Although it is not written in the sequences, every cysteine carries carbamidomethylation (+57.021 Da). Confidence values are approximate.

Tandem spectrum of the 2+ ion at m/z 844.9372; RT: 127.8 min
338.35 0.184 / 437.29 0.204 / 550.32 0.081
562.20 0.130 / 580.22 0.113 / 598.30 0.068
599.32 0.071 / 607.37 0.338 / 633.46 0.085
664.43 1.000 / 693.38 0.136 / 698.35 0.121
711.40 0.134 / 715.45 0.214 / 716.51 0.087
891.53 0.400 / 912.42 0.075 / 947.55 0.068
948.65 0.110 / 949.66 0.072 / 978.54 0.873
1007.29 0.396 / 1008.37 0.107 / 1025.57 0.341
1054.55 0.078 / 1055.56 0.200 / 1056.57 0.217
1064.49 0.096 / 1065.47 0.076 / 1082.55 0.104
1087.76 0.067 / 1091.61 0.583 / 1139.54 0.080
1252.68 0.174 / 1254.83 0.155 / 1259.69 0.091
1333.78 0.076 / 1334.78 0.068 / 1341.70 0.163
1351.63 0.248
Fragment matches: y2 (338.35), y3 (437.29), y4 (550.32), y5 (607.37), y6 (664.43), y8 (891.53), y9 (978.54), y10 (1091.61), y11 (1254.83), y12 (1341.70), b5 (598.30), b6 (711.40), b8 (912.42), b9 (1025.57), b10 (1082.55), b11 (1139.54), b12 (1252.68), b13 (1351.63), b5-H2O (580.22), b6-H2O (693.38), b10-H2O (1064.49), b13-H2O (1333.78), a10 (1054.55)
Best hit: EAFSYLSNLGGLVYR
Chance of being right: 75%
Other possibilities: EAFSYLSNIGGLVYR, probability 20%
Leucine and isoleucine cannot be told apart here.
Precursor neutral mass: 1687.860 Da

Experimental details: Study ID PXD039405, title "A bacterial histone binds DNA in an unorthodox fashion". Conditions of this sample: organism: Bdellovibrio bacteriovorus; material: cells; extract: sucrose gradient top fraction (soluble cytosolic proteins); method: LTQ Orbitrap Velos, CID, 120 min stepped gradient. Cleaved with trypsin. These are CID spectra. Fragment tolerance: 0.5 m/z.